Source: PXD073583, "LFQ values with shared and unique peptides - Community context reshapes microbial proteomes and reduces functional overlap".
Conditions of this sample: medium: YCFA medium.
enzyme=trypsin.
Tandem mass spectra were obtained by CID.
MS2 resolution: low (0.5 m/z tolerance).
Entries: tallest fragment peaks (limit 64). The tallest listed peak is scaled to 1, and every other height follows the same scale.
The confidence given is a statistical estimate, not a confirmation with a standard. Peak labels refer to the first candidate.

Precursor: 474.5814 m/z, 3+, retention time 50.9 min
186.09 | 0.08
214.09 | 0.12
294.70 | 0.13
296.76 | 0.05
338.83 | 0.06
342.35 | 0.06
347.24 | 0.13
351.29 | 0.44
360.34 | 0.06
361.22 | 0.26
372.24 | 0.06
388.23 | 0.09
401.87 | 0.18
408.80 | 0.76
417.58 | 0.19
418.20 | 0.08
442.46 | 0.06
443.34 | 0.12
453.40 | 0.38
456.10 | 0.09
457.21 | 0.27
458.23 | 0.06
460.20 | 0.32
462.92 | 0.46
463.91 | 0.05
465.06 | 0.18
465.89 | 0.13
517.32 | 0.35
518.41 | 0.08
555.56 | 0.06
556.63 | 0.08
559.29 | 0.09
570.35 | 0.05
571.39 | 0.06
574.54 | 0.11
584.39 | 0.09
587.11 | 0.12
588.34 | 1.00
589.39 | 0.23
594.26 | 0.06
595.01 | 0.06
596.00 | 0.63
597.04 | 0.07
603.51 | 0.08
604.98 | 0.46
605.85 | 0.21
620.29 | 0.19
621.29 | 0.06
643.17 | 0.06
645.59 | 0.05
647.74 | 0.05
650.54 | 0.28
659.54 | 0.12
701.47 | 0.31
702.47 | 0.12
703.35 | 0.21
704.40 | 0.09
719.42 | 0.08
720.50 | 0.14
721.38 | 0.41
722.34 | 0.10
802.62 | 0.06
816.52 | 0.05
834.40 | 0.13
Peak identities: y3 388.23 | y4 517.32 | y5 588.34 | y5++ 294.70 | y6 701.47 | y6++ 351.29 | y7 802.62 | y7++ 401.87 | y10++ 604.98 | b2 214.09 | b4 457.21 | b5 620.29 | b6 721.38 | b6++ 361.22 | b7 834.40 | b8++ 453.40 | b10++ 574.54 | y5-H2O 570.35 | y5-NH3 571.39 | b6-H2O 703.35 | b7-H2O++ 408.80 | a2 186.09 | b4 M+1 458.23 | y4 M+1 518.41 | y5 M+1 589.39 | b5 M+1 621.29 | y6 M+1 702.47 | b6-H2O M+1 704.40 | b6 M+1 722.34
Putative peptide: NVQDYTLAELQK
Confidence in the match: secure, 99%
Not ruled out: none found
Modifications: none
Elemental formula: C62H100N16O22
Share of listed intensity explained: 60%
Bonds covered: 8 of 11
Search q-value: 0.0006
Protein match: Glycerophosphoryl diester phosphodiesterase (SAMN02745229_02764, A0A1M5ZW82)
Protein positions: 405-416
Species: Butyrivibrio fibrisolvens
Observed mass: 1420.722 Da
Residues whose order the peaks leave open: N1-V2, Q3-D4, Q11-K12